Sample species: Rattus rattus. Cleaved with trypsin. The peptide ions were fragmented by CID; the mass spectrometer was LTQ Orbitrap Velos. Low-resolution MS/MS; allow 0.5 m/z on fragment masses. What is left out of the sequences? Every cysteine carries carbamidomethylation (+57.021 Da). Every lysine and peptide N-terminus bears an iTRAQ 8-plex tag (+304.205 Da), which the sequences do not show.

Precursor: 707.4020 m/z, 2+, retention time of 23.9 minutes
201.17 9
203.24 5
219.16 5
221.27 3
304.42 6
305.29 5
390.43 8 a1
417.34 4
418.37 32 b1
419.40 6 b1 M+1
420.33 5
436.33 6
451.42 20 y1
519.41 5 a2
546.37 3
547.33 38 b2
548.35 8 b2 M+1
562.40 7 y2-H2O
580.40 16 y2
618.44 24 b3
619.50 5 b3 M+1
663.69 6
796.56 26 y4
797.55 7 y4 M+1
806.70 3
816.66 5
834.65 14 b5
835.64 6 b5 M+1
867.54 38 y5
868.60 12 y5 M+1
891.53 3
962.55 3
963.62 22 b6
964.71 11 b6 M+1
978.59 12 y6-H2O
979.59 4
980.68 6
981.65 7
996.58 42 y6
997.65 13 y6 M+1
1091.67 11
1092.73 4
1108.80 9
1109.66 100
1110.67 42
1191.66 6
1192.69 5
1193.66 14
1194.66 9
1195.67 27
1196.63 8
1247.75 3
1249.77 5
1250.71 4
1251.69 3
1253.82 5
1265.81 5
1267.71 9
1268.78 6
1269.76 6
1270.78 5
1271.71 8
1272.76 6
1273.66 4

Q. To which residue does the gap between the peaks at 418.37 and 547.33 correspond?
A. The gap comes to 128.96. The residue that fits is glutamate (E), residue mass 129.04.

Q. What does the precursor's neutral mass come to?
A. Subtract 1.00728 from the m/z and multiply the result by 2: 1412.789 Da.

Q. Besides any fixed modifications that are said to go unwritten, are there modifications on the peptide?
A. No, none.

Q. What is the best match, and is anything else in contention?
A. LEASEEK
Match probability: 0.95

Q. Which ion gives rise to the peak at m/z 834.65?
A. It is b5 at m/z 834.65: the first 5 residues (LEASE), charge 1+.